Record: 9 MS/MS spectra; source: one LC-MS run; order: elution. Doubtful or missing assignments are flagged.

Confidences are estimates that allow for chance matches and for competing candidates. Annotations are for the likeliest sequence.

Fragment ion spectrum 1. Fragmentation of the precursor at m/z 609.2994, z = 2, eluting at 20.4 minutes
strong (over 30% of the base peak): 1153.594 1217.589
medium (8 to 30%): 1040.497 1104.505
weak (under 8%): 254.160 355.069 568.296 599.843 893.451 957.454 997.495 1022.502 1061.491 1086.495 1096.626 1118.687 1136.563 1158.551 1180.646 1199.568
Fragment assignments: 1061.491 = y9 | 254.160 = b2 +RP | 957.454 = b8 | 1086.495 = b9 +E | 997.495 = y9-CH4SO | 1022.502 = b9-CH4SO | 1217.589 = precursor
Proposed sequence: RPRPM(ox)SSEEL
Estimated confidence: likely, 65%
Next best: VGPTEDKTEEL (unlikely, 20%)
Different peptides fit this precursor.

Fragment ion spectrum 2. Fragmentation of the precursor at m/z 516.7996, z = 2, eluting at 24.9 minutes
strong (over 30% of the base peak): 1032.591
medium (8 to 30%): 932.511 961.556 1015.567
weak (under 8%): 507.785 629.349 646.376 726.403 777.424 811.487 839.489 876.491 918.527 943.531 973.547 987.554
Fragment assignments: 777.424 = y7 | 876.491 = y8 +V | 646.376 = b5 | 943.531 = b8 +PIS | 629.349 = b5-NH3 | 726.403 = b6-NH3 | 839.489 = b7-NH3 | 1032.591 = precursor
Proposed sequence: RVAYRPISA
Estimated confidence: probable, 90%
Next best: none in contention
Elemental formula: C46H77N15O12
From protein: ATP synthase F(0) complex subunit C3, mitochondrial (ATP5MC3, P48201)
Order taken from the database: A3-R5, P6-S8

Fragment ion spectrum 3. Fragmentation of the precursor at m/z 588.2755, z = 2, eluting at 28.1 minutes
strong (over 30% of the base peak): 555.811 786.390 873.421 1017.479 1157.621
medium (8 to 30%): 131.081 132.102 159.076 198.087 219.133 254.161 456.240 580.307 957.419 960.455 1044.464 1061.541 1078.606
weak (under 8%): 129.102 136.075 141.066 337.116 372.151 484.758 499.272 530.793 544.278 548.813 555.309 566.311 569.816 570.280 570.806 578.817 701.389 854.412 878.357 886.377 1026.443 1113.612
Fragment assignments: 132.102 = y1 +L | 219.133 = y2 +S | 786.390 = y8 | 873.421 = y9 +S | 960.455 = y10 +S | 1017.479 = y11 +G | 159.076 = b2 +GT | 854.412 = b10 | 957.419 = b11 +C | 1044.464 = b12 +S | 141.066 = b2-H2O | 198.087 = b3-H2O | 372.151 = b5-H2O | 1026.443 = b12-H2O | 131.081 = a2 | 254.161 = internal-PR
Proposed sequence: GTGSSPRGPGCSL
Estimated confidence: confident, 99%
Next best: none in contention
Elemental formula: C46H78N16O18S
From protein: Exosome complex component RRP46 (EXOSC5, Q9NQT4)
Order taken from the database: G1-T2, P6-G10

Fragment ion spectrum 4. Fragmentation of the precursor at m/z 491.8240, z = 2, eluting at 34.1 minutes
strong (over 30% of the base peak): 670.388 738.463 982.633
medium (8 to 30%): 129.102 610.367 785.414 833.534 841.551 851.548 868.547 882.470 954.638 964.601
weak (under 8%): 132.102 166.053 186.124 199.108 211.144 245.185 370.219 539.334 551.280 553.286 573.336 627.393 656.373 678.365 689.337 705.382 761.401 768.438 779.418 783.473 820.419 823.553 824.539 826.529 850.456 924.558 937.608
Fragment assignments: 132.102 = y1 +L | 245.185 = y2 +I | 826.529 = y8 | 539.334 = b5 | 610.367 = b6 +A | 738.463 = b7 +K | 851.548 = b8 +I | 833.534 = b8-H2O | 823.553 = a8
Proposed sequence: RPTALAKIL
Estimated confidence: probable, 90%
Next best: none in contention
Elemental formula: C45H83N13O11
From protein: 1-phosphatidylinositol 3-phosphate 5-kinase (PIKFYVE, Q9Y2I7)
Order taken from the database: P2-L5

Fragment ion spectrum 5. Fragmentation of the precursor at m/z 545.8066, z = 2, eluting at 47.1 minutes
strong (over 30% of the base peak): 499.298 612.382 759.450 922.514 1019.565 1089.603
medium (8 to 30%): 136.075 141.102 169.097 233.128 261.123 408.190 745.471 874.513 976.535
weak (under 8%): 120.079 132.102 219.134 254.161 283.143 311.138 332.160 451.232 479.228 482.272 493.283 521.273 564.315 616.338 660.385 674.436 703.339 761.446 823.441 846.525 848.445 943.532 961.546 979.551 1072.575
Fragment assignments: 499.298 = y4 | 612.382 = y5 +L | 759.450 = y6 +F | 922.514 = y7 +Y | 1019.565 = y8 +P | 169.097 = b2 +AP | 332.160 = b3 +Y | 479.228 = b4 +F | 482.272 = y4-NH3 | 141.102 = a2 | 451.232 = a4 | 233.128 = internal-PY-CO | 254.161 = internal-PR | 261.123 = internal-PY | 283.143 = internal-YF-CO | 311.138 = internal-YF | 408.190 = internal-PYF | 521.273 = internal-PYFL | 120.079 = immonium F | 136.075 = immonium Y
Proposed sequence: APYFLPRQV
Estimated confidence: confident, 98%
Next best: none in contention
Elemental formula: C53H79N13O12
From protein: 3'-5' RNA nuclease TATDN2 (TATDN2, Q93075)
Order taken from the database: P6-V9

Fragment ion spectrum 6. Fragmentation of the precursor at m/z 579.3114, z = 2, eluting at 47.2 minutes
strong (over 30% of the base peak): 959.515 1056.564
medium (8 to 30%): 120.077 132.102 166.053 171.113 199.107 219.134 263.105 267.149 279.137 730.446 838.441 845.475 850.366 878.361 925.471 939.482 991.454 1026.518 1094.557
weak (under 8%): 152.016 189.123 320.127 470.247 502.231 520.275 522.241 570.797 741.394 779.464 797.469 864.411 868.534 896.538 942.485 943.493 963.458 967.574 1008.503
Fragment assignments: 132.102 = y1 +I | 219.134 = y2 +S | 730.446 = y6 | 845.475 = y7 +D | 959.515 = y8 +N | 1056.564 = y9 +P | 199.107 = b2 +TP | 939.482 = b8 | 470.247 = b8++ | 1026.518 = b9 +S | 942.485 = y8-NH3 | 520.275 = y9-NH3++ | 1008.503 = b9-H2O | 171.113 = a2 | 570.797 = precursor-NH3++ | 943.493 = y8-NH3 isotope
Proposed sequence: TPNDERLLSI
Estimated confidence: confident, 98%
Next best: none in contention
Elemental formula: C49H84N14O18
From protein: Exocyst complex component 1 (EXOC1, Q9NV70)
Order taken from the database: E5-L8

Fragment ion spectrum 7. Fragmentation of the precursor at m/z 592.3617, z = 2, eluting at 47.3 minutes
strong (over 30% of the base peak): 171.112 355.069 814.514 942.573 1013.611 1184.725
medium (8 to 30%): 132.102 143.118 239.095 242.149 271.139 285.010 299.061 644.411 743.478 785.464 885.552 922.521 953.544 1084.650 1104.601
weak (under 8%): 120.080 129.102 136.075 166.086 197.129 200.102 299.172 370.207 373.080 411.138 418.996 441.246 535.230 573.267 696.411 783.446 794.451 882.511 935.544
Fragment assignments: 132.102 = y1 +L | 644.411 = y6 | 743.478 = y7 +V | 814.514 = y8 +A | 885.552 = y9 +A | 942.573 = y10 +G | 1013.611 = y11 +A | 1084.650 = y12 +A | 171.112 = b2 +VA | 242.149 = b3 +A | 299.172 = b4 +G | 370.207 = b5 +A | 441.246 = b6 +A | 696.411 = b8 +VR | 953.544 = b11 +IGS | 935.544 = b11-H2O | 143.118 = a2 | 200.102 = internal-AAG | 271.139 = internal-AAGA
Proposed sequence: VAAGAAVRIGSVL
Estimated confidence: confident, 99%
Next best: none in contention
Elemental formula: C52H94N16O15
From protein: RNA polymerase II subunit A C-terminal domain phosphatase (CTDP1, Q9Y5B0)
Order taken from the database: I9-S11

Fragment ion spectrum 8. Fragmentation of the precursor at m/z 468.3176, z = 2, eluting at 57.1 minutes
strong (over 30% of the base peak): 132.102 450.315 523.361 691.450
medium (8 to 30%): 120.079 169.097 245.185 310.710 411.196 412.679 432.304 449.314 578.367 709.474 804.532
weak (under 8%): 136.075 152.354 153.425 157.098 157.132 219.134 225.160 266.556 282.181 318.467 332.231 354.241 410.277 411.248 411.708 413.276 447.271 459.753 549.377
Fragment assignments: 132.102 = y1 +L | 245.185 = y2 +L | 413.276 = y4 +PA | 169.097 = b2 +AP | 410.277 = b4 +KL | 523.361 = b5 +I | 310.710 = b6++ +P | 691.450 = b7 +A | 804.532 = b8 +L | 282.181 = internal-IPA | 549.377 = internal-PKLIP
Proposed sequence: APKLIPALL
Estimated confidence: confident, 98%
Next best: none in contention
Elemental formula: C46H82N10O10
From protein: Proteasome adapter and scaffold protein ECM29 (ECPAS, Q5VYK3)
Order taken from the database: A1-P2, K3-L4

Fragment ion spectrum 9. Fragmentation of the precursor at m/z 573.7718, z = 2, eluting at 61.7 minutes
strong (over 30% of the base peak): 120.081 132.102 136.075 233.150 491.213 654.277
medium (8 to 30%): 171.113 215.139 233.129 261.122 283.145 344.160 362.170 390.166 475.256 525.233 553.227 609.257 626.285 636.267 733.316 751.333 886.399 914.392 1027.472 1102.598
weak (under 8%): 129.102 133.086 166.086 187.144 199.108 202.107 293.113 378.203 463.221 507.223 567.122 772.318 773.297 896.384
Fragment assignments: 132.102 = y1 +L | 233.150 = y2 +T | 199.108 = b2 +TP | 362.170 = b3 +Y | 491.213 = b4 +E | 654.277 = b5 +Y | 751.333 = b6 +P | 914.392 = b7 +Y | 215.139 = y2-H2O | 378.203 = y3-H2O | 475.256 = y4-H2O | 1027.472 = y8-H2O | 344.160 = b3-H2O | 636.267 = b5-H2O | 733.316 = b6-H2O | 896.384 = b7-H2O | 171.113 = a2 | 463.221 = a4 | 626.285 = a5 | 886.399 = a7 | 233.129 = internal-PY-CO | 261.122 = internal-PY | 293.113 = internal-YE | 390.166 = internal-PYE | 525.233 = internal-YPYT | 553.227 = internal-PYEY | 136.075 = immonium Y
Proposed sequence: TPYEYPYTL
Estimated confidence: probable, 95%
Next best: none in contention
Elemental formula: C56H75N9O17
From protein: KH domain-containing RNA-binding protein QKI (QKI, Q96PU8)
Order taken from the database: T1-P2

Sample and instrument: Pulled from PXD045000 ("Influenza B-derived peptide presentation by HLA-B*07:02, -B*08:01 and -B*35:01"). The sample under study is from Homo sapiens. Experimental condition: strain: C1R.B*07:02; material: B-lymphoblastoid cells; genotype: transfected with HLA-B*07:02; treatment: uninfected; extract: HLA class I peptides immunopurified with W6/32 antibody; fraction: pool 1. The peptides under study were measured in the absence of a protease digestion step. Acquired on Q Exactive.